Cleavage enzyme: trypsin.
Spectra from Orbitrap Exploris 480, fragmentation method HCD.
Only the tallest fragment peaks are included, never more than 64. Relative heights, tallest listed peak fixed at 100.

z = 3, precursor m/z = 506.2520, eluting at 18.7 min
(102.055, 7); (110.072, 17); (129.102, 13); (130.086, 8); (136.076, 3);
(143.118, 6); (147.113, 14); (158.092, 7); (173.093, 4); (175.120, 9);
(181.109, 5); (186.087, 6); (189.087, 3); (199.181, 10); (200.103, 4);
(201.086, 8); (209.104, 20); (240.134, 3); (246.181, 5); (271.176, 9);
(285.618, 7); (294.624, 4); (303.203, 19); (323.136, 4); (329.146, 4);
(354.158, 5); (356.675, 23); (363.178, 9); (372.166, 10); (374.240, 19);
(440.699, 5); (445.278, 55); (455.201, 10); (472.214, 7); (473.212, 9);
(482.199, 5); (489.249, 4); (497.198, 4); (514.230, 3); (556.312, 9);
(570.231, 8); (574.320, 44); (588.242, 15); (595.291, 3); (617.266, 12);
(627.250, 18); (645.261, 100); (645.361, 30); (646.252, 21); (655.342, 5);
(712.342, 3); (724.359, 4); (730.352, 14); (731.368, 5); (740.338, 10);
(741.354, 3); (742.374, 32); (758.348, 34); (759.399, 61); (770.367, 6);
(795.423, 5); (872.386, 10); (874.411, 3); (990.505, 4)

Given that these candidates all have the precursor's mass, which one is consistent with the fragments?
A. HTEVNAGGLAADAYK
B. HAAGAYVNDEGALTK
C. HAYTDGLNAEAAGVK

HAYTDGLNAEAAGVK, candidate C.

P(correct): 99%
Marked peaks:
147.11: y1+
246.18: y2+
303.20: y3+
374.24: y4+
445.28: y5+
574.32: y6+
645.36: y7+
759.40: y8+
209.10: b2+
372.17: b3+
473.21: b4+
588.24: b5+
294.62: b5++
645.26: b6+
323.14: b6++
758.35: b7+
872.39: b8+
472.21: b9++
129.10: y1-H2O+
130.09: y1-NH3+
556.31: y6-H2O+
742.37: y8-NH3+
354.16: b3-H2O+
455.20: b4-H2O+
570.23: b5-H2O+
285.62: b5-H2O++
627.25: b6-H2O+
740.34: b7-H2O+
181.11: a2+
617.27: a6+
730.35: a7+
158.09: internal NA-CO
173.09: internal AE-CO
186.09: internal NA
200.10: internal AAG
201.09: internal AE
329.15: internal EAAG
102.06: E immonium
110.07: H immonium
136.08: Y immonium